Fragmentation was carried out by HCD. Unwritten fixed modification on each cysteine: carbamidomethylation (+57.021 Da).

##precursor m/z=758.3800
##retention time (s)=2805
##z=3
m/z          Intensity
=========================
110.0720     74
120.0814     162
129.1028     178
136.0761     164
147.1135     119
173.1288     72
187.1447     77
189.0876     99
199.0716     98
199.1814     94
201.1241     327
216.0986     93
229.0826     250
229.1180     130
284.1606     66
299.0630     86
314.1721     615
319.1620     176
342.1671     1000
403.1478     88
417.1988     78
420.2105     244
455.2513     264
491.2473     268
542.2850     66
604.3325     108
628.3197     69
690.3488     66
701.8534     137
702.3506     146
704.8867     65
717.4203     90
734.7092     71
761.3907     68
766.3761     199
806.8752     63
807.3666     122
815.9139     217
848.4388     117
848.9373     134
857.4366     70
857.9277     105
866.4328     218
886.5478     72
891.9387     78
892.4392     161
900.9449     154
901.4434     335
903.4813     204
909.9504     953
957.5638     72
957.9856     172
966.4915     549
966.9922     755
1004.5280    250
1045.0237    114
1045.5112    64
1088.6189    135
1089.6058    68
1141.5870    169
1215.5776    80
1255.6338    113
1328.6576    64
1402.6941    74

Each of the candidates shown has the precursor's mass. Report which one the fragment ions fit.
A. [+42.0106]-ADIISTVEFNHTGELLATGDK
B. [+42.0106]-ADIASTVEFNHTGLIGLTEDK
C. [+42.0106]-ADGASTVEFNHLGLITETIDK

Choose A, [+42.0106]-ADIISTVEFNHTGELLATGDK. Tally of matched b and y ions: 22 for A, 4 for B and 2 for C.

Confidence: 0.99
Fragment annotation: 110.0720 (H immonium); 120.0814 (F immonium); 129.1028 (y1-H2O); 147.1135 (y1); 173.1288 (IS-CO internal); 189.0876 (ST internal); 201.1241 (IS internal); 229.0826 (b2); 229.1180 (DI internal); 314.1721 (a3); 319.1620 (y3); 342.1671 (b3); 417.1988 (STVE internal); 420.2105 (y4); 455.2513 (b4); 491.2473 (y5); 542.2850 (b5); 604.3325 (y6); 628.3197 (y12^2); 701.8534 (y13^2); 702.3506 (y13^2 isotope); 717.4203 (y7); 766.3761 (y14^2); 815.9139 (y15^2); 857.4366 (y16-H2O^2); 857.9277 (y16-NH3^2); 866.4328 (y16^2); 900.9449 (y17-H2O^2); 901.4434 (y17-NH3^2); 903.4813 (y9); 909.9504 (y17^2); 957.9856 (y18-NH3^2); 966.4915 (y18^2); 966.9922 (y18^2 isotope); 1004.5280 (y10); 1141.5870 (y11); 1255.6338 (y12); 1402.6941 (y13)